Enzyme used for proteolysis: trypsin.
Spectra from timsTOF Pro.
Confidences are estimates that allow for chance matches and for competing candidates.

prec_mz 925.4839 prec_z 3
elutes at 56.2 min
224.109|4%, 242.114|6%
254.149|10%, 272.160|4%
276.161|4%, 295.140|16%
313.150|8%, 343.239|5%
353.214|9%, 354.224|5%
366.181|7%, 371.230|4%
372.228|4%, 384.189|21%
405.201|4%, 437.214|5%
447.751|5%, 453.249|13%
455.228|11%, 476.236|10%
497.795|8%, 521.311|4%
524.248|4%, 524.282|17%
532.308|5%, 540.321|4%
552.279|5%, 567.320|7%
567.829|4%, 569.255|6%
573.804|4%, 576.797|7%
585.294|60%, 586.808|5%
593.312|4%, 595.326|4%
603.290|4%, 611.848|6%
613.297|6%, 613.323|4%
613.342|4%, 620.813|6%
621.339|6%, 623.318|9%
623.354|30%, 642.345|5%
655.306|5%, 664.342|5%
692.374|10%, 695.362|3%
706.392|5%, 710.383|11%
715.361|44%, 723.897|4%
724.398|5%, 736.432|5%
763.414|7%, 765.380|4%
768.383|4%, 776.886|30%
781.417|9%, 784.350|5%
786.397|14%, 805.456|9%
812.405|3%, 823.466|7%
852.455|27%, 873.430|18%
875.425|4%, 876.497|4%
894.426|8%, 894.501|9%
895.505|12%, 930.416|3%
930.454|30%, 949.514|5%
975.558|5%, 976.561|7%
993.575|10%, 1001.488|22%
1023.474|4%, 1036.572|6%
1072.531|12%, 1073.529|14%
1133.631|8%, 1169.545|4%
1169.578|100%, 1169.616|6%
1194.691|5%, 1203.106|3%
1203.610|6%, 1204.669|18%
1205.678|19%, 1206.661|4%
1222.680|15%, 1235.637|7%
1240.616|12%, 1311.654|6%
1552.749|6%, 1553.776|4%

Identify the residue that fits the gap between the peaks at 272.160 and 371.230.
The step is 99.070; valine (V) has residue mass 99.068 and matches it.

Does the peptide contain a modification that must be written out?
No modification to report.

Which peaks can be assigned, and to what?
| m/z | ion |
|---|---|
| 242.11 | internal PGS |
| 254.15 | b3-H2O |
| 272.16 | b3 |
| 313.15 | internal APGS |
| 353.21 | b4-H2O |
| 371.23 | b4 |
| 384.19 | internal PGSAA |
| 405.20 | y3 |
| 437.21 | y9++ |
| 453.25 | internal PAGGAV |
| 455.23 | internal PAAGSA |
| 476.24 | y4 |
| 521.31 | b6-H2O |
| 569.26 | internal PAAAEE |
| 585.29 | y13++ |
| 620.81 | y14++ |
| 706.39 | b9-H2O |
| 715.36 | y7 |
| 724.40 | b9 |
| 768.38 | y8-H2O |
| 776.89 | y18++ |
| 786.40 | y8 |
| 805.46 | b10-H2O |
| 812.41 | y19++ |
| 823.47 | b10 |
| 873.43 | y9 |
| 876.50 | b11-H2O |
| 894.50 | b11 |
| 930.45 | y10 |
| 975.56 | b12-H2O |
| 993.58 | b12 |
| 1001.49 | y11 |
| 1072.53 | y12 |
| 1073.53 | y12 iso1 |
| 1133.63 | b14-H2O |
| 1169.58 | y13 |
| 1194.69 | a15 |
| 1204.67 | b15-H2O |
| 1205.68 | b15-H2O iso1 |
| 1222.68 | b15 |
| 1240.62 | y14 |
| 1311.65 | y15 |
| 1552.75 | y18 |

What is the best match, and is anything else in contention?
1) LASVPAGGAVAVSAAPGSAAPAAGSAPAAAEEK [confident]

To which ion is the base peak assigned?
Identity of m/z 1169.578: y13 - the last 13 residues (PAAGSAPAAAEEK), charge 1+.

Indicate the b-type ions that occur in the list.
b3, b4, b9, b10, b11, b12 and b15.